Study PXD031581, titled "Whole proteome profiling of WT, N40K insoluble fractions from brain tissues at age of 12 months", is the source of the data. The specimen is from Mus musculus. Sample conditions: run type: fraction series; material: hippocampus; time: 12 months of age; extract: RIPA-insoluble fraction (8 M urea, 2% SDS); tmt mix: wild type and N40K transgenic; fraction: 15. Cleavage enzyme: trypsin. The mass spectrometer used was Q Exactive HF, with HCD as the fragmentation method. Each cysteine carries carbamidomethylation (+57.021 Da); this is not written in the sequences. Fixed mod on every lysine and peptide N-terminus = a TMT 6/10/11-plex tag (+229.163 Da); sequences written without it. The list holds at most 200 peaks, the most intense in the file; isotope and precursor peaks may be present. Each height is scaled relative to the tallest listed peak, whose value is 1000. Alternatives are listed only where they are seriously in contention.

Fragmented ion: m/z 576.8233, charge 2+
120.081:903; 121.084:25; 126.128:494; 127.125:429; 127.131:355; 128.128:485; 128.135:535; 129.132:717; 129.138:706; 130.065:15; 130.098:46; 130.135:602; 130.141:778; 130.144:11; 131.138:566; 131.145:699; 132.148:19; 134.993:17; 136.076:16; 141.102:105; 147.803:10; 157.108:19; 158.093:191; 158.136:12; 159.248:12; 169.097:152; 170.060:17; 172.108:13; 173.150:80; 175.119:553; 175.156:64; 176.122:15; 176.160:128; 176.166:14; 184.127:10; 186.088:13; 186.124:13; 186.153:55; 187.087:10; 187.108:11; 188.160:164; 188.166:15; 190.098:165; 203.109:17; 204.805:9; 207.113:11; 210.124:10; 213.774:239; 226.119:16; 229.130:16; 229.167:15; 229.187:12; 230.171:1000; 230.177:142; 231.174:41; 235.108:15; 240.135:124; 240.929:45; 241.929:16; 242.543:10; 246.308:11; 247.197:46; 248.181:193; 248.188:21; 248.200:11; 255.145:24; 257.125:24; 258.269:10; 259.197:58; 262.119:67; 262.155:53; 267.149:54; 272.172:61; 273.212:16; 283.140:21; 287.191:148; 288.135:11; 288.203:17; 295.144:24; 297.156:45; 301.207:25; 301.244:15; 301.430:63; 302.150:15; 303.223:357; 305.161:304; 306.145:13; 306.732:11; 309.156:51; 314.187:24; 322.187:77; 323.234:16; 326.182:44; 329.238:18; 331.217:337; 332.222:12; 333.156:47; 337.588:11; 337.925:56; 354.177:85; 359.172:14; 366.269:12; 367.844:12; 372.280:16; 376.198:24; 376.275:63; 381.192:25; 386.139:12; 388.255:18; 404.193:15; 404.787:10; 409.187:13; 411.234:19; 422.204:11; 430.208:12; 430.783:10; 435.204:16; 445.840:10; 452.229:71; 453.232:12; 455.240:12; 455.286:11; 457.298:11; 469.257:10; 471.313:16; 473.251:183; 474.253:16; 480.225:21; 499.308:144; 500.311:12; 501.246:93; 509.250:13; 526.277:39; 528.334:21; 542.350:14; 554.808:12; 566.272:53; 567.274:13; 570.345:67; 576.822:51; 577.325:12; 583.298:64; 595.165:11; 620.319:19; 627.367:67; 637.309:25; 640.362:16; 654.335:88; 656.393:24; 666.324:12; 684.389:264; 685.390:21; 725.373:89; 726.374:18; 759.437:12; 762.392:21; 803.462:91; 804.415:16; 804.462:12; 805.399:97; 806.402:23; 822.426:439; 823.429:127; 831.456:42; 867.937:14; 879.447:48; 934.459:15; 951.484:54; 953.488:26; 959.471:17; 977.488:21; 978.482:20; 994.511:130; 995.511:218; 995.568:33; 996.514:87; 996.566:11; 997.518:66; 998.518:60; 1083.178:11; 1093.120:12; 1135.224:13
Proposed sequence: TPAAGGFFR - 0.99
Modified residues: only the fixed ones
Chemical formula: C51[13C]4H82N13[15N]O13
Calculated monoisotopic mass: 1151.6290 Da
Mass error: +2.6 ppm
Backbone bonds with an ion: 8 of 8
From protein: Junctophilin-4 (Jph4, Q80WT0)
Protein positions: 212-220
Protein's organism: Mus musculus
Measured neutral mass: 1151.632 Da
Order not fixed by the main ion series: none
Assigned peaks:
* 120.081 = imm F
* 121.084 = imm F iso1
* 126.128 = tag reporter
* 127.125 = tag reporter
* 127.131 = tag reporter
* 128.128 = tag reporter
* 128.135 = tag reporter
* 129.132 = tag reporter
* 129.138 = tag reporter
* 130.135 = tag reporter
* 130.141 = tag reporter
* 130.144 = tag reporter
* 131.138 = tag reporter
* 131.145 = tag reporter
* 132.148 = tag reporter iso1
* 141.102 = int PA-CO
* 157.108 = y1-H2O
* 158.093 = y1-NH3
* 169.097 = int PA
* 175.119 = y1
* 176.122 = y1 iso1
* 186.088 = int AGG
* 230.171 = tag ion
* 231.174 = tag ion iso1
* 240.135 = int PAA
* 257.125 = int AAGG
* 262.119 = int GGF
* 267.149 = int FF-CO
* 295.144 = int FF
* 297.156 = int PAAG
* 303.223 = a1
* 305.161 = y2-NH3
* 322.187 = y2
* 331.217 = b1
* 332.222 = b1 iso1
* 333.156 = int AGGF
* 354.177 = int PAAGG
* 409.187 = int GGFF
* 452.229 = y3-NH3
* 453.232 = y3-NH3 iso1
* 469.257 = y3
* 471.313 = a3
* 499.308 = b3
* 500.311 = b3 iso1
* 501.246 = int PAAGGF
* 509.250 = y4-NH3
* 526.277 = y4
* 542.350 = a4
* 566.272 = y5-NH3
* 567.274 = y5-NH3 iso1
* 570.345 = b4
* 576.822 = prec^2
* 577.325 = prec^2 iso1
* 583.298 = y5
* 627.367 = b5
* 637.309 = y6-NH3
* 654.335 = y6
* 656.393 = a6
* 684.389 = b6
* 685.390 = b6 iso1
* 725.373 = y7
* 726.374 = y7 iso1
* 803.462 = a7
* 804.462 = a7 iso1
* 805.399 = y8-NH3
* 806.402 = y8-NH3 iso1
* 822.426 = y8
* 823.429 = y8 iso1
* 831.456 = b7